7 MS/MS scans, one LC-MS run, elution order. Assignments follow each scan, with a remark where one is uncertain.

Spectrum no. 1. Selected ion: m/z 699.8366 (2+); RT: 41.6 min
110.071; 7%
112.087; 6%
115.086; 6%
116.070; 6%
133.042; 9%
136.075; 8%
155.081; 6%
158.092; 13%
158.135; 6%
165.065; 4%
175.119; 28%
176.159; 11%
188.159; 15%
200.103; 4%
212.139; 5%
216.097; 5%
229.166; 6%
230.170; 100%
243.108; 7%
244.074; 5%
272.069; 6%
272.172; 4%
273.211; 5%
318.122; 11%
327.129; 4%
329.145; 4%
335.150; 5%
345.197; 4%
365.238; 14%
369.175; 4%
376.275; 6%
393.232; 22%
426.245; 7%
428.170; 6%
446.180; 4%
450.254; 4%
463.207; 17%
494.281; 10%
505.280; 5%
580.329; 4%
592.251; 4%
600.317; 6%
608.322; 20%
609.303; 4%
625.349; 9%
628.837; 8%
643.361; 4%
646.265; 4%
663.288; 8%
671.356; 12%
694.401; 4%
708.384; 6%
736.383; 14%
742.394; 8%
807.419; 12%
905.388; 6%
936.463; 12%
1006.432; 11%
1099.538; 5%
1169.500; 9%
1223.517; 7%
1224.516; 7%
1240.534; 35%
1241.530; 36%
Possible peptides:
- (tmt)-YTNQAEQC(cam)R 0.99
Molecular formula: C54[13C]4H92N17[15N]O20S
Calculated mass: 1397.6561 Da
Matched intensity: 54%
Organism: Homo sapiens
Measured neutral mass: 1397.659 Da
Cleavage: one end was not made by the enzyme
What each peak is: 175.12 = y1, 335.15 = y2, 463.21 = y3, 592.25 = y4, 663.29 = y5, 905.39 = y7, 1006.43 = y8, 393.23 = b1, 494.28 = b2, 608.32 = b3, 736.38 = b4, 807.42 = b5, 936.46 = b6, 158.09 = y1-17, 318.12 = y2-17, 446.18 = y3-17, 646.27 = y5-17, 365.24 = a1, 580.33 = a3, 708.38 = a4, 329.15 = internal QAE, 112.09 = Imm-R-17, 133.04 = Imm-C(cam), 136.08 = Imm-Y, 230.17 = cleaved tag

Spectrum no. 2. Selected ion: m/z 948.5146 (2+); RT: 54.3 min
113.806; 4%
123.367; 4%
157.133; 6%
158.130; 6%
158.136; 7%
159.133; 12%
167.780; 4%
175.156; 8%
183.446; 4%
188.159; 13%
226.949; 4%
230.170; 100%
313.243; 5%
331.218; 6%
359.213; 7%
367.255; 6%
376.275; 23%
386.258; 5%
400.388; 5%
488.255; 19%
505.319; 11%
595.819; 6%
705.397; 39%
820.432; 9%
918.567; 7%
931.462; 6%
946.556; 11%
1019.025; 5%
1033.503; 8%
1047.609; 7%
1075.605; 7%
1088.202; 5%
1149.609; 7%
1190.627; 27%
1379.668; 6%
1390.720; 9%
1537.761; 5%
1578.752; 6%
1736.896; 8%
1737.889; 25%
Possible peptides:
- (tmt)-EETK(tmt)EDAEEK(tmt) at M+1 0.99
Molecular formula: C72[13C]12H138N15[15N]3O30
Calculated mass: 1894.0140 Da
Matched intensity: 64%
Organism: Homo sapiens
Measured neutral mass: 1895.015 Da (M+1 peak)
What each peak is: 376.28 = y1, 505.32 = y2, 705.40 = y4, 820.43 = y5, 359.21 = b1, 488.26 = b2, 946.56 = b4, 1075.61 = b5, 1190.63 = b6, 595.82 = b6^2, 1390.72 = b8, 931.46 = y6-18, 331.22 = a1, 918.57 = a4, 1047.61 = a5, 230.17 = cleaved tag

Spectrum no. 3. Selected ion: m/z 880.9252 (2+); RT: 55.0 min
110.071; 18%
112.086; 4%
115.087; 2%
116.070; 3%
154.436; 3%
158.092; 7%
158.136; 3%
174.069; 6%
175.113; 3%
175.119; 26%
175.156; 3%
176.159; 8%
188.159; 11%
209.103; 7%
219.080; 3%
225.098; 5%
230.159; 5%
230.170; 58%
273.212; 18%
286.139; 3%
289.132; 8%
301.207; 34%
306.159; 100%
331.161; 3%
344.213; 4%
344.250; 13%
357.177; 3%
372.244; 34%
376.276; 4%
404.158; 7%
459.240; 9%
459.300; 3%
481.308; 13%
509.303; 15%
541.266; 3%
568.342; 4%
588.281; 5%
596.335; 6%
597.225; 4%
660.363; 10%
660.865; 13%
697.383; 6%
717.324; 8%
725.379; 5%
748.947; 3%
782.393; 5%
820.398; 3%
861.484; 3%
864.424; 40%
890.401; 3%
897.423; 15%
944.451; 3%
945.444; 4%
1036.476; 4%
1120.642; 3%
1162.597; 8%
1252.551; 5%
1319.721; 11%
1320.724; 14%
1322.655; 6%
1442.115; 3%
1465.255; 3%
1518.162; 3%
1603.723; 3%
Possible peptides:
- (tmt)-AAHSEGN(deam)TTAGLDMR 0.99
Molecular formula: C68[13C]4H118N21[15N]O27S
Calculated mass: 1759.8362 Da
Matched intensity: 73%
Organism: Homo sapiens
Measured neutral mass: 1759.836 Da
What each peak is: 175.12 = y1, 306.16 = y2, 864.42 = y8, 1036.48 = y10, 1252.55 = y12, 301.21 = b1, 372.24 = b2, 509.30 = b3, 596.34 = b4, 725.38 = b5, 782.39 = b6, 897.42 = b7, 158.09 = y1-17, 289.13 = y2-17, 404.16 = y3-17, 1322.66 = b12-18, 273.21 = a1, 344.25 = a2, 481.31 = a3, 568.34 = a4, 697.38 = a5, 209.10 = internal AH, 225.10 = internal HS, 286.14 = internal GLD, 331.16 = internal TTAG, 357.18 = internal AGLD, 110.07 = Imm-H, 112.09 = Imm-R-17, 230.17 = cleaved tag

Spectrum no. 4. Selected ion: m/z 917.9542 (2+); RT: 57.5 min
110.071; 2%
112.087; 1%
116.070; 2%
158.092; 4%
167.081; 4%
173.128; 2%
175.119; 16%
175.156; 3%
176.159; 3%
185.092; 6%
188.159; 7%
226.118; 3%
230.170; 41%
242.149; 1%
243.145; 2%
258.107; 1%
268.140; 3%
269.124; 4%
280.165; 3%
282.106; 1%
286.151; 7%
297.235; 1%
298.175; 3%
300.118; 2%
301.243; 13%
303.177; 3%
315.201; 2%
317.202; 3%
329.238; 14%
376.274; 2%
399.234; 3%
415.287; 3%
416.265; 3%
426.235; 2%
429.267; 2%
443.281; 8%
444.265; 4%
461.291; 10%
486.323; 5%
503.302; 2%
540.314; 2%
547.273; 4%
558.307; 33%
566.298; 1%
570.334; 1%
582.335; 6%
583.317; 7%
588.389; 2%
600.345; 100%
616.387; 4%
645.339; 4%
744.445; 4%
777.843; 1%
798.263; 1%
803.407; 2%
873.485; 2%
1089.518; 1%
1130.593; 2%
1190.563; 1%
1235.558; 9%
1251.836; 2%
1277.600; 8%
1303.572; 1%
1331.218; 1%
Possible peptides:
- (tmt)-VNN(deam)STGTSEDPSLQR 0.65
- (tmt)-VN(deam)NSTGTSEDPSLQR 0.35
These differ only in where the modification sits.
Organism: Homo sapiens
Measured neutral mass: 1833.894 Da
What each peak is (top candidate): 175.12 = y1, 303.18 = y2, 416.27 = y3, 600.35 = y5, 1089.52 = y10, 1190.56 = y11, 1277.60 = y12, 329.24 = b1, 443.28 = b2, 558.31 = b3, 645.34 = b4, 803.41 = b6, 1235.56 = b10, 158.09 = y1-17, 286.15 = y2-17, 399.23 = y3-17, 582.34 = y5-18, 583.32 = y5-17, 301.24 = a1, 415.29 = a2, 167.08 = internal PS-18, 185.09 = internal PS, 242.15 = internal LQ, 280.17 = internal PSL-18, 282.11 = internal DPS-18, 298.18 = internal PSL, 300.12 = internal DPS, 426.24 = internal PSLQ, 112.09 = Imm-R-17, 230.17 = cleaved tag

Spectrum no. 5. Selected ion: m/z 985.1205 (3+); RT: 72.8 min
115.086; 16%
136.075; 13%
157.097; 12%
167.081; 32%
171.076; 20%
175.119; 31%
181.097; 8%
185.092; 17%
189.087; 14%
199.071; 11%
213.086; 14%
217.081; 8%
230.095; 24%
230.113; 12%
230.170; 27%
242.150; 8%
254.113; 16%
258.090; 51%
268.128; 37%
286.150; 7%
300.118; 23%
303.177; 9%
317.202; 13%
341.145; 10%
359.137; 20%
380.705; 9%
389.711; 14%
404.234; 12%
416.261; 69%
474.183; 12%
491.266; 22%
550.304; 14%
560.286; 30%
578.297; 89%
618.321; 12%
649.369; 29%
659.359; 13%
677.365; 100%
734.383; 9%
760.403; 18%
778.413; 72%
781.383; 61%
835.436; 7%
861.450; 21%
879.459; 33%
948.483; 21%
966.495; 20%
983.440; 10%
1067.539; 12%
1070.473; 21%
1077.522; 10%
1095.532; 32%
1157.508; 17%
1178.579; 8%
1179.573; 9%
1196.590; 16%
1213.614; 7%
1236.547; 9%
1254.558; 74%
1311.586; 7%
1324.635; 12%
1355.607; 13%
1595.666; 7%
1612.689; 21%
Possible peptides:
- (tmt)-SGGELYIDYEEEEMETVEQSTQR at M+2 0.70
Measured neutral mass: 2952.340 Da (M+2 peak)
What each peak is: 175.12 = y1, 303.18 = y2, 491.27 = y4, 948.48 = y8, 1077.52 = y9, 1595.67 = y13, 317.20 = b1, 560.29 = b4, 286.15 = y2-17, 136.08 = Imm-Y, 230.17 = cleaved tag

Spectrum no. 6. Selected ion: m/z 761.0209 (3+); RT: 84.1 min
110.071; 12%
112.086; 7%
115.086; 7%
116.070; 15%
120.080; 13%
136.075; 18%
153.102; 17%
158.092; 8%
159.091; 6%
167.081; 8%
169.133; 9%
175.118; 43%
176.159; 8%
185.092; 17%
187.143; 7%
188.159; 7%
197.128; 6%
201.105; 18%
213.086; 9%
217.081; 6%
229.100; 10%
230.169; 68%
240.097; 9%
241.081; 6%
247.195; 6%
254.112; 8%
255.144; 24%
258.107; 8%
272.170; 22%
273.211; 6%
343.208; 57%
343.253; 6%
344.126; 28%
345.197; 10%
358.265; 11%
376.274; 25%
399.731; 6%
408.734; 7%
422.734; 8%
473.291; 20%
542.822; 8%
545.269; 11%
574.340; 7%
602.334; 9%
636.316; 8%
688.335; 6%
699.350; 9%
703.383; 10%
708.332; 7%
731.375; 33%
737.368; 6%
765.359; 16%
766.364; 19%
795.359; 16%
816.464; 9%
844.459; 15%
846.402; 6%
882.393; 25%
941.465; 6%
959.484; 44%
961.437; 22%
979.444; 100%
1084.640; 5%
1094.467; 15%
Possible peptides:
- K(tmt)DEELDPMDPSSYSDAPR 0.80
- (tmt)-KDEELDPMDPSSYSDAPR 0.20
These differ only in where the modification sits.
Organism: Homo sapiens
Measured neutral mass: 2280.041 Da
What each peak is (top candidate): 175.12 = y1, 272.17 = y2, 343.21 = y3, 545.27 = y5, 708.33 = y6, 795.36 = y7, 882.39 = y8, 979.44 = y9, 1094.47 = y10, 473.29 = b2, 602.33 = b3, 731.38 = b4, 844.46 = b5, 422.73 = b5^2, 959.48 = b6, 158.09 = y1-17, 255.14 = y2-17, 961.44 = y9-18, 574.34 = a3, 703.38 = a4, 816.46 = a5, 167.08 = internal PS-18, 185.09 = internal PS, 201.11 = internal PM-28, 213.09 = internal DP, 229.10 = internal PM, 344.13 = internal DPM, 112.09 = Imm-R-17, 136.08 = Imm-Y, 230.17 = cleaved tag

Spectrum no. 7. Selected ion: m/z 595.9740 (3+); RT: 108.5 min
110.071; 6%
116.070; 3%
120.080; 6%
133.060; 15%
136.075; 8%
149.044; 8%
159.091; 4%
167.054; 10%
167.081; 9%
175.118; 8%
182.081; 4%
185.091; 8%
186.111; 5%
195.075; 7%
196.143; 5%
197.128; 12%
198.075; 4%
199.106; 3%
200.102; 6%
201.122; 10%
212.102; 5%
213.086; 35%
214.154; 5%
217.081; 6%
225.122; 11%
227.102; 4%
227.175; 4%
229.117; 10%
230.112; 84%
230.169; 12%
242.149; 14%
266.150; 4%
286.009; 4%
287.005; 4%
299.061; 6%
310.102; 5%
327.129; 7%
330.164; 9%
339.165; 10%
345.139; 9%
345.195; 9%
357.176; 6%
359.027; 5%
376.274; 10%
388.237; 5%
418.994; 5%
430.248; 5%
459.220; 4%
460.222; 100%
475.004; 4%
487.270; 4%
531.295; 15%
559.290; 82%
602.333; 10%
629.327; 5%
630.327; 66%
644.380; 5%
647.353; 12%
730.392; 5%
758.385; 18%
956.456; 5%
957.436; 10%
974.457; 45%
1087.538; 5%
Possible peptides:
- (tmt)-DDVAQTDLLQIDPN 0.99
Molecular formula: C73[13C]4H125N18[15N]O29
Calculated mass: 1784.8995 Da
Matched intensity: 73%
Organism: Homo sapiens
Measured neutral mass: 1784.900 Da
Cleavage: one end was not made by the enzyme
What each peak is: 133.06 = y1, 230.11 = y2, 345.14 = y3, 345.20 = b1, 460.22 = b2, 559.29 = b3, 630.33 = b4, 758.39 = b5, 974.46 = b7, 1087.54 = b8, 212.10 = y2-18, 213.09 = y2-17, 327.13 = y3-18, 956.46 = b7-18, 957.44 = b7-17, 531.30 = a3, 602.33 = a4, 730.39 = a5, 200.10 = internal AQ, 201.12 = internal DL-28, 214.15 = internal LQ-28, 217.08 = internal TD, 227.18 = internal LL, 229.12 = internal DL, 242.15 = internal LQ, 330.16 = internal TDL, 357.18 = internal QID, 230.17 = cleaved tag

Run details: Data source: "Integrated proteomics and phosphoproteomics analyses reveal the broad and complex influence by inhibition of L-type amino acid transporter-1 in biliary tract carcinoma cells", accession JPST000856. Material from Homo sapiens was analysed. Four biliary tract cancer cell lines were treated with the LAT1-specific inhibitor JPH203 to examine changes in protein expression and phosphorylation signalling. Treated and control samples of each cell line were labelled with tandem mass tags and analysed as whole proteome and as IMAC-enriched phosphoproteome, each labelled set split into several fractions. Sample details: strain: KKU-100; material: biliary tract cancer cells; extract: whole proteome. The proteins were cleaved with trypsin. Instrument for these spectra: Q Exactive.